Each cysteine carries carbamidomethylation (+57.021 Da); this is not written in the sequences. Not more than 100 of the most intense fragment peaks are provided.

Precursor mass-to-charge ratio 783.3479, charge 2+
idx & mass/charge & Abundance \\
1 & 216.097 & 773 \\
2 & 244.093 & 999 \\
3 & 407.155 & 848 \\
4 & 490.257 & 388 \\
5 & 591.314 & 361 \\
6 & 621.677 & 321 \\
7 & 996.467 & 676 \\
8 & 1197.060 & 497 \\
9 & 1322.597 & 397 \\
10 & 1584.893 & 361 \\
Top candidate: NEYYGNFSTSANAK, good
Molecular formula: C68H96N18O25 | Precursor error: +1.2 ppm | Neutral mass: 1564.681 Da
Annotation: 216.10 a2, 244.09 b2, 407.16 b3, 490.26 y5, 591.31 y6, 996.47 y10, 1322.60 y12

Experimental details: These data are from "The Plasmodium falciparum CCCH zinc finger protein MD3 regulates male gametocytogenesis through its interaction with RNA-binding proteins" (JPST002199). The study asks how the CCCH zinc finger protein MD3 controls male gametocyte development in Plasmodium falciparum. Proximity labelling (BioID) of MD3 in gametocytes, followed by mass spectrometry of the biotinylated proteins, was used to map its interaction network. The sample: organism: Plasmodium falciparum. Digested with trypsin. Fragmentation used: HCD.